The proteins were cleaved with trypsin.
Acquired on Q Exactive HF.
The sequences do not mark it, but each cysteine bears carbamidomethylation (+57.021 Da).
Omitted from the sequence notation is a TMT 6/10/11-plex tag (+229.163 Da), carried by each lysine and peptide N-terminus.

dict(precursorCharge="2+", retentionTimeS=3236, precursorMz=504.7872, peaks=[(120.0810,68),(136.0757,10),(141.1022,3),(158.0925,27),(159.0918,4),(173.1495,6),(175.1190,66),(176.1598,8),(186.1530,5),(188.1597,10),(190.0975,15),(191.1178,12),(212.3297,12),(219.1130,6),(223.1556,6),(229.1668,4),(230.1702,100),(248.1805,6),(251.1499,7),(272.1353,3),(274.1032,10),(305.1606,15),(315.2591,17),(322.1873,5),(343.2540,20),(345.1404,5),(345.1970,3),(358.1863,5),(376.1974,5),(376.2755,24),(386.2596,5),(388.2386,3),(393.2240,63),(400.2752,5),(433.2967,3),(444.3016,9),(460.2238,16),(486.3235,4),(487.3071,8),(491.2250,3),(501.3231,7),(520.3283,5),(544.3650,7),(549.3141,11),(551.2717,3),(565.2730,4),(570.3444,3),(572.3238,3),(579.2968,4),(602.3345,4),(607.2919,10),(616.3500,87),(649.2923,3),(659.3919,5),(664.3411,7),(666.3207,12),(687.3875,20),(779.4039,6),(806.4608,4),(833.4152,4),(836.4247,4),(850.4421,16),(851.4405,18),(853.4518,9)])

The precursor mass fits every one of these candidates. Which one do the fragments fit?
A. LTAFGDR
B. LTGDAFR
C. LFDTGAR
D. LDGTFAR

B

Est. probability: 0.99
Assigned peaks: 175.1190 -> y(1), 322.1873 -> y(2), 393.2240 -> y(3), 565.2730 -> y(5), 666.3207 -> y(6), 343.2540 -> b(1), 444.3016 -> b(2), 501.3231 -> b(3), 616.3500 -> b(4), 687.3875 -> b(5), 158.0925 -> y(1)-17, 305.1606 -> y(2)-17, 376.1974 -> y(3)-17, 491.2250 -> y(4)-17, 649.2923 -> y(6)-17, 315.2591 -> a(1), 659.3919 -> a(5), 191.1178 -> internal AF-28, 219.1130 -> internal AF, 274.1032 -> internal TGD, 345.1404 -> internal TGDA, 120.0810 -> Imm-F, 230.1702 -> whole tag